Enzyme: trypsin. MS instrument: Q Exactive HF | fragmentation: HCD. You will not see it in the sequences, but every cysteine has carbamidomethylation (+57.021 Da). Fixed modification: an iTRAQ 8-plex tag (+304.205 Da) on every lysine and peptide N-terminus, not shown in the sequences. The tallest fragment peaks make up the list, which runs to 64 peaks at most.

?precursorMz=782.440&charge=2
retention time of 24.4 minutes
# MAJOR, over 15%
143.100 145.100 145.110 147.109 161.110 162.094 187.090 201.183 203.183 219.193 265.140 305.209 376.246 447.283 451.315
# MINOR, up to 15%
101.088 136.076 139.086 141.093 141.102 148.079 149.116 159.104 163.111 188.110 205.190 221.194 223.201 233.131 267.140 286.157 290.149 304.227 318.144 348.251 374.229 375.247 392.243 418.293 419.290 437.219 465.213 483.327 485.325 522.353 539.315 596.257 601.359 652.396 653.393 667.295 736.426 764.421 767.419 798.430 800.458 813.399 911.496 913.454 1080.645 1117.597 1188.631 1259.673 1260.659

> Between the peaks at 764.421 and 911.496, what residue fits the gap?
Difference 147.075, in line with phenylalanine (F) (residue mass 147.068).

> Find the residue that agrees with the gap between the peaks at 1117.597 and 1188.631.
Gap: 71.034 | Match: alanine (A) | Residue mass: 71.037

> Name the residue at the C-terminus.
Lysine, i.e. K.

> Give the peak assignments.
{"b1": 376.246, "b2": 447.283, "y1": 451.315, "intact tag": 305.209, "a2": 419.290, "y7": 1117.597, "y2": 522.353, "a1": 348.251, "int PGY": 318.144, "b5": 764.421, "y3": 653.393, "b6": 911.496, "imm. Y": 136.076, "a5": 736.426, "int PGYF": 465.213, "y4": 800.458, "y8": 1188.631, "b4": 601.359}

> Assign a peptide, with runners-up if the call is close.
AAPGYFMAK (confidence 99%)

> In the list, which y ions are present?
y1, y2, y3, y4, y7 and y8.

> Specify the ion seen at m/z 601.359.
The ion b4 accounts for m/z 601.359: the first 4 residues (AAPG), charge 1+.

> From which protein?
Alpha-1,4 glucan phosphorylase (MAE_20180, B0JXL3), residues 613 to 621; the same sequence is also encoded elsewhere (other genes: 1).